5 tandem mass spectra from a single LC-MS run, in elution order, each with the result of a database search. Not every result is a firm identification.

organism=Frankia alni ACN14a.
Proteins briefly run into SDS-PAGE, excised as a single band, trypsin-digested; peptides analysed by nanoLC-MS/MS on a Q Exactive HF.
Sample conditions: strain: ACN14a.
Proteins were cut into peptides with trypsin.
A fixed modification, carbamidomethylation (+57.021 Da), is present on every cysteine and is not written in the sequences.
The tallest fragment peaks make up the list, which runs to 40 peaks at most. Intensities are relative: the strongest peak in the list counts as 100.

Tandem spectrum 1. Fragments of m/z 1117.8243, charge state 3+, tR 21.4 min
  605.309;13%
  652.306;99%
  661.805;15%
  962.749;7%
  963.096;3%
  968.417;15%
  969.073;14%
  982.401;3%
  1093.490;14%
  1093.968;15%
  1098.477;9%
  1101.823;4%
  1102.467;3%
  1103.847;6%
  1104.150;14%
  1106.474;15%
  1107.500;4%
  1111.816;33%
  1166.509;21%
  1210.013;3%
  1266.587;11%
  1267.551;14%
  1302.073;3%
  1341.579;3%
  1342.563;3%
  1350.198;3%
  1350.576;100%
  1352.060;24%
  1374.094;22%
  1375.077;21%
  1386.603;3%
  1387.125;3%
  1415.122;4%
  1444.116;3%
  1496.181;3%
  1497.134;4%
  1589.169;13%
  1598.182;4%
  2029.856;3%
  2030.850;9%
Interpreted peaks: y6 at 652.31; y12 at 1166.51; y13^2 +R at 661.81; y27^2 at 1210.01; y31^2 at 1374.09; b5 at 605.31; b23 at 2029.86; b24^2 +R at 1093.49; b30^2 at 1350.58; b35^2 at 1589.17; b30-H2O^2 at 1341.58; parent-H2O^3 at 1111.82
Top hit: GYVERPSGSGGSGSGGSGSGYGERPSSGADAGYGER - 0.60

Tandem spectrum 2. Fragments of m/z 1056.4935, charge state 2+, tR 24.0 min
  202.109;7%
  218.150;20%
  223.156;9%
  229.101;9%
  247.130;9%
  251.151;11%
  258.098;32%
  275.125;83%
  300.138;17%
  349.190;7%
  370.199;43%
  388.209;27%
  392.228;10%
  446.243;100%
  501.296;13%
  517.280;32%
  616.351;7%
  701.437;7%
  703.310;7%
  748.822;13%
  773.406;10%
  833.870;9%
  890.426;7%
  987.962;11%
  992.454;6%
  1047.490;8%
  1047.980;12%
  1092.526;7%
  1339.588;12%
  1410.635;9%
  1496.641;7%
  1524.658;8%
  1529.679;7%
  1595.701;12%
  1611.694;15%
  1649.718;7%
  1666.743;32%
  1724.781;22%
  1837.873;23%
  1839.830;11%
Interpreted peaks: y2 +AK at 218.15; y3 +M at 349.19; y4 +P at 446.24; y5 +A at 517.28; y6 +V at 616.35; y8 +NC at 890.43; y10 +TT at 1092.53; y12 +SC at 1339.59; y13 +A at 1410.64; y14 +N at 1524.66; y15 +S at 1611.69; y16 +L at 1724.78; y17 +I at 1837.87; y18^2 +H at 987.96; b2 +HH at 275.13; b3 +I at 388.21; b4 +L at 501.30; b7 +SNA at 773.41; b13 at 1496.64; b13^2 at 748.82; b14 +V at 1595.70; b15 +A at 1666.74; b15^2 at 833.87; b3-H2O at 370.20; b15-NH3 at 1649.72; a2 at 247.13; parent-H2O^2 at 1047.49; parent-NH3^2 at 1047.98; int(HI-CO) at 223.16; int(PM) at 229.10; int(HI) at 251.15; int(APM) at 300.14
Top hit: HHILSNASCTTNCVAPMAK - 0.99

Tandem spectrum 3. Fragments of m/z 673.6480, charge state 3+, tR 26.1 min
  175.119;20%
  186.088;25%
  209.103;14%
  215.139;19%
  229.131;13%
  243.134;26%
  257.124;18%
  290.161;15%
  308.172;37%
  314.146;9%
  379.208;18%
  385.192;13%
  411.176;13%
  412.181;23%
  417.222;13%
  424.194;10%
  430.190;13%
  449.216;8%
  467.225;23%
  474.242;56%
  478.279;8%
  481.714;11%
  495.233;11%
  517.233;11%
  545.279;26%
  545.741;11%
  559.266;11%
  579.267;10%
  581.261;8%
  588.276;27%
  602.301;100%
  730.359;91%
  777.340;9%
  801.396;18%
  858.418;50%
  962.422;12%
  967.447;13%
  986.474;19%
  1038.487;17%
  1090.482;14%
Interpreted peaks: y1 +R at 175.12; y5 at 417.22; y6 +G at 474.24; y7 +A at 545.28; y8 +G at 602.30; y10 +GA at 730.36; y11 +A at 801.40; y12 +G at 858.42; y14 +GA at 986.47; b2 +IE at 243.13; b8 at 777.34; b11 +GAG at 962.42; b13 +AG at 1090.48; y2-NH3 at 229.13; a2 at 215.14; int(GAG) at 186.09; int(GAGA) at 257.12
Top hit: IEYDGAGAGAGAGAGAGAGAGGGGAR - 0.99

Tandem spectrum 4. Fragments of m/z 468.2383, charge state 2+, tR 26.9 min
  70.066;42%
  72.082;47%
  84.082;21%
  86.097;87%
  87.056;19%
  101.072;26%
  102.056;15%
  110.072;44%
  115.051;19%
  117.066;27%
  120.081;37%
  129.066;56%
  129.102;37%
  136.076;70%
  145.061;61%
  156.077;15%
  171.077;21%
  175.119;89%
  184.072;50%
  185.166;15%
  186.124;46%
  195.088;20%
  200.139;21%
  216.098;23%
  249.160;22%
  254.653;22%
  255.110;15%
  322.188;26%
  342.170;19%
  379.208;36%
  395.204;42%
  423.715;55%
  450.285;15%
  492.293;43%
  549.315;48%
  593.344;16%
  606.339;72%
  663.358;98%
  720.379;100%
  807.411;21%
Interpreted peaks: y1 +R at 175.12; y2 +F at 322.19; y4 +GL at 492.29; y5 +G at 549.32; y6 +G at 606.34; y7 +G at 663.36; y8 +G at 720.38; y9 +S at 807.41; b2 +AG at 129.07; b3 +S at 216.10; y9-H2O^2 at 395.20; y10-H2O^2 at 423.72; b4-H2O at 255.11; a2 at 101.07; int(GG-CO) at 87.06; int(GG) at 115.05; int(GS-CO) at 117.07; int(GS) at 145.06; L/I immonium at 86.10; F immonium at 120.08
Top hit: AGSGGGGGLFR - 0.99

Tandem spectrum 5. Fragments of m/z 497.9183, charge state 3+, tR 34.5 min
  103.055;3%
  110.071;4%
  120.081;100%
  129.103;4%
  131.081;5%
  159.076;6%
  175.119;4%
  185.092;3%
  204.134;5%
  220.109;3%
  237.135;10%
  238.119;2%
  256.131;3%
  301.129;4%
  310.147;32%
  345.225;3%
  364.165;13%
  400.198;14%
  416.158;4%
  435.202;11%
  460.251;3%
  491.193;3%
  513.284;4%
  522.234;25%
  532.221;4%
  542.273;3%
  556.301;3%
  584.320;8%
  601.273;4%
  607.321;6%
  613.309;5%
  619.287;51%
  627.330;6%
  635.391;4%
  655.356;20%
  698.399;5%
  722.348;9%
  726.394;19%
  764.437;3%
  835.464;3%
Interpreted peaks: y2 +GK at 204.13; y3 +C at 364.17; y4 +A at 435.20; y5 +S at 522.23; y6 +P at 619.29; y6^2 at 310.15; b2 +VH at 237.14; b3 +Y at 400.20; b4 +I at 513.28; b5 +A at 584.32; b6 +A at 655.36; b7 +A at 726.39; y1-H2O at 129.10; y6-H2O at 601.27; a7 at 698.40; int(SA-CO) at 131.08; int(SA) at 159.08; int(PS) at 185.09; int(PSA-H2O) at 238.12; int(PSA) at 256.13; int(HY) at 301.13; int(PSAC) at 416.16; H immonium at 110.07; F immonium at 120.08
Top hit: VHYIAAAFPSACGK - 0.99
Likely also present: GDVDFDAVR (2+), giving y1 at 175.12; y3 at 345.23; y4 at 460.25; y5 at 607.32; y6 at 722.35